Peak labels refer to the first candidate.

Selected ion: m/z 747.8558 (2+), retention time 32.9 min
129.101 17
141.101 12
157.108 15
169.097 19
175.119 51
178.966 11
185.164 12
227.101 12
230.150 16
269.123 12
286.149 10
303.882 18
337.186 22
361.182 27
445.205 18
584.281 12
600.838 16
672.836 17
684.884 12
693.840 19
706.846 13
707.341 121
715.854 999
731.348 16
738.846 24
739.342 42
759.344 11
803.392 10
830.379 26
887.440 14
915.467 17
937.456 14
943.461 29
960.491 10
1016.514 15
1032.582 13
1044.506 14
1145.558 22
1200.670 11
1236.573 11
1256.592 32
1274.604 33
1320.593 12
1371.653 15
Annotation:
y1 175.119
b2 286.149
b5 759.344
b6 830.379
b7 943.461
b8 1044.506
b10 1320.593
y1-18 157.108
y9-64 1145.558
y10-64 1274.604
b2-17 269.123
b10-64 1256.592
a5 731.348
a7 915.467
a8 1016.514
precursor-64(2+) 715.854
precursor-18(2+) 738.846
precursor-17(2+) 739.342
Plausible peptides:
1. REYYFAITM[Oxidation]ER - highly likely, 90%
Formula: C67H99N17O20S
Theoretical neutral mass: 1493.6973 Da
Cleavages seen: 6 of 10
Protein's organism: Homo sapiens
Measured neutral mass: 1493.697 Da
Order taken from the database: R1-E2, Y3-F5, M9-E10

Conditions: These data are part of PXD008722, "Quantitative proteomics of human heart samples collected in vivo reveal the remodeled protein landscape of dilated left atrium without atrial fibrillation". This sample is of Homo sapiens origin. Tissue homogenized, TCA precipitated, reduced/alkylated, Lys-C/trypsin in-solution digest, C18 SepPak desalting, high-pH reversed-phase prefractionation into 12 fractions; nano-LC C18 1 h gradient, Q Exactive HF, positive ESI, data-dependent Top12 HCD. Sample conditions: material: right atrium biopsy; clinical group: mitral valve regurgitation; fraction: 11. The proteins underwent trypsin digestion. Fragmentation mode: HCD.